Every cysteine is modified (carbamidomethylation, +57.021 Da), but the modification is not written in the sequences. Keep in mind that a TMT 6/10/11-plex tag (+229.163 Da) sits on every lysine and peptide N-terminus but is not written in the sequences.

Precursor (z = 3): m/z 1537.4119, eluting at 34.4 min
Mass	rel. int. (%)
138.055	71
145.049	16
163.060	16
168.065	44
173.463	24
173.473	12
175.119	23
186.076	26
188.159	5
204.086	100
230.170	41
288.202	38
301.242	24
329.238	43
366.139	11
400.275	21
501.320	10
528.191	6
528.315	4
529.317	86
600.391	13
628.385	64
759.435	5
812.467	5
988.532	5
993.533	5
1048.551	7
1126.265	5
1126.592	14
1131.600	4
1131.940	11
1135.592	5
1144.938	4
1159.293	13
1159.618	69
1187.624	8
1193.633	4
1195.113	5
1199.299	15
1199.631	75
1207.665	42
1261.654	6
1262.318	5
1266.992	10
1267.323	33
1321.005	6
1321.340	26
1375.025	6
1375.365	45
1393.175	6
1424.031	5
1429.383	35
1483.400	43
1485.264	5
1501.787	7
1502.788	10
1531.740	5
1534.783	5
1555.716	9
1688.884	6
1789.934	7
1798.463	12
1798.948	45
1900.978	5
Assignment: VAEVPSFQWLDRN(+1216.42)VTVDTLFSGTLAEIR as its M+1 isotope
Probability: 90%
Runners-up: none
Modifications: an N-glycan of composition HexNAc2Hex5 on N13; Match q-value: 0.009; Protein match: Glucanase (CTHT_0050750, G0SD43); Organism: Chaetomium thermophilum; Precursor neutral mass: 4609.214 Da (M+1 peak); Order not shown by the fragments: P5-S6, F7-D11, R12-D17, T18-L19, F20-S21, G22-E26
Explained peaks: {"ox HexNAc fragment": 138.055, "ox HexNAc-2H2O": 168.065, "y1": 175.119, "ox HexNAc-H2O": 186.076, "ox HexNAc": 204.086, "whole tag": 230.170, "y2": 288.202, "a1": 301.242, "b1": 329.238, "ox HexHexNAc": 366.139, "b2": 400.275, "a3": 501.320, "ox Hex2HexNAc": 528.191, "b3": 529.317, "a4": 600.391, "b4": 628.385, "y7": 759.435, "b6": 812.467, "y9": 993.533, "Y0+++": 1131.600, "Y0+++ M+1": 1131.940, "b18-NH3++": 1135.592, "Y1+++": 1199.299, "Y1+++ M+1": 1199.631, "y11": 1207.665, "Y2+++": 1266.992, "Y2+++ M+1": 1267.323, "Y3+++": 1321.005, "Y3+++ M+1": 1321.340, "Y4+++": 1375.025, "Y4+++ M+1": 1375.365, "b11": 1501.787, "b11 M+1": 1502.788}

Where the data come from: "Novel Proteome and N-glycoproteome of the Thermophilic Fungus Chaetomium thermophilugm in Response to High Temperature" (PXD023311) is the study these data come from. Sample species: Thermochaetoides thermophila. Conditions of this sample: strain: CGMCC 3.17990; material: mycelium; medium: CCM medium; time: 3 days growth; temperature: 30, 50 and 55 °C mixed in one TMT set; fraction: 15. Digest: trypsin. Instrument: Q Exactive Plus; fragmentation: HCD.